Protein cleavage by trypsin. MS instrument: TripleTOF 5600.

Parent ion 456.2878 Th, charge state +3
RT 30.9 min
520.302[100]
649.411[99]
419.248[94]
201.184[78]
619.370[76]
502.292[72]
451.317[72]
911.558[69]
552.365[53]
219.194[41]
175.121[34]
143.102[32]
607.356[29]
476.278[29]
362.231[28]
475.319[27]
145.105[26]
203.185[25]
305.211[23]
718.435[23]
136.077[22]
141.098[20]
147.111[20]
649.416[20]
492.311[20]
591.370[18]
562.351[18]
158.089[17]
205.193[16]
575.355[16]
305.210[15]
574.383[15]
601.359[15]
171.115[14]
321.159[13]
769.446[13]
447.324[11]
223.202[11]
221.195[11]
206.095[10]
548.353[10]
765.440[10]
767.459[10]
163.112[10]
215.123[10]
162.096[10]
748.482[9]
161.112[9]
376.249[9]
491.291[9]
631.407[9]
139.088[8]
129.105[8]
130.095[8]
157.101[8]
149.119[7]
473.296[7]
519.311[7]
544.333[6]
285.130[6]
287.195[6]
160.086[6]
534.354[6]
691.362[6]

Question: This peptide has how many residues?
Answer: A total of 7 residues.

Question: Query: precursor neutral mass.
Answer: Mass (neutral) 1365.842 Da, computed as (m/z − 1.00728) × 3.

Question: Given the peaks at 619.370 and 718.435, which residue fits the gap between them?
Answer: The gap equals 99.065 and corresponds to valine (V), which has a residue mass of 99.068.

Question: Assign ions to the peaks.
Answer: {"451.317": "y1+", "552.365": "y2+", "649.416": "y3+", "748.482": "y4+", "520.302": "b2+", "619.370": "b3+", "718.435": "b4+", "534.354": "y2-H2O+", "631.407": "y3-H2O+", "502.292": "b2-H2O+", "601.359": "b3-H2O+", "492.311": "a2+", "591.370": "a3+", "305.211": "tag ion"}

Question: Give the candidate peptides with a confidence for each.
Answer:
1. (+304.21)-NTVVPTK(+304.21) (99%)

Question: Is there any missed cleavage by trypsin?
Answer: No.

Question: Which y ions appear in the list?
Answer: y1, y2, y3 and y4.

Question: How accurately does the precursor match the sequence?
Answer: Using the theoretical m/z of 456.2887, one obtains an error of -1.9 ppm.